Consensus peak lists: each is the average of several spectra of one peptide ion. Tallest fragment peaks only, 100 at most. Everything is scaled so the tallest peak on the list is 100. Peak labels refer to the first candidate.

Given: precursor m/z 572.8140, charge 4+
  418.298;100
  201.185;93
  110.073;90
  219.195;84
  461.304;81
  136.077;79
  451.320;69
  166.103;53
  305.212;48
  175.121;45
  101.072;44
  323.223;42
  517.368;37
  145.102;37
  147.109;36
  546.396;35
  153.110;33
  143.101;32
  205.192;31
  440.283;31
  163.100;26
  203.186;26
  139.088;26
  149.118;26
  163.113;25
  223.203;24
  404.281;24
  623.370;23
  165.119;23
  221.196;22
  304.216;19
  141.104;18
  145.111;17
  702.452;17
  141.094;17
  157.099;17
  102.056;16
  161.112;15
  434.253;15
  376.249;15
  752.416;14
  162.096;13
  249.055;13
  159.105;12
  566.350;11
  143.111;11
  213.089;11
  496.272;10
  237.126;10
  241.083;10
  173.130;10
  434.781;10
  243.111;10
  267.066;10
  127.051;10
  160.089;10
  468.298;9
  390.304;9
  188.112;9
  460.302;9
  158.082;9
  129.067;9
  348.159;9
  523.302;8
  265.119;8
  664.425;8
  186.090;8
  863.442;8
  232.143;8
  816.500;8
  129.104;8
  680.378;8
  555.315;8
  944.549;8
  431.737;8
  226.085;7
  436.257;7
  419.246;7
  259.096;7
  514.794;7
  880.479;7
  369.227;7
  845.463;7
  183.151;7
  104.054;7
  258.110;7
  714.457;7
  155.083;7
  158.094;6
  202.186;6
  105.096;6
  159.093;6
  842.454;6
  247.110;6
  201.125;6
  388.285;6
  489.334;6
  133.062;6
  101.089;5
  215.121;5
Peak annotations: 451.320: y1 +K[+304.2054]; 566.350: y2 +D; 623.370: y3 +G; 752.416: y4 +E; 880.479: y5 +Q; 418.298: b1 +[+304.2054]-L; 517.368: b2 +V; 702.452: b4 +GQ; 816.500: b5 +N; 944.549: b6 +Q; 863.442: y5-NH3; 431.737: y5-H2O++; 390.304: a1; 546.396: a3; 101.072: imm(Q); 102.056: imm(E); 136.077: imm(Y); 305.212: intact tag
Sequence: [+304.2054]-LVGQNQTYTVQEGDK[+304.2054]
Estimated probability: 99%
Other contenders: -
Intensity explained: 27%
Backbone bonds with an ion: 10 of 14
From protein: Probable L,D-transpeptidase YnhG (ynhG, P76193)
Organism: Escherichia coli

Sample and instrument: Species: Escherichia coli. Fragmented using HCD.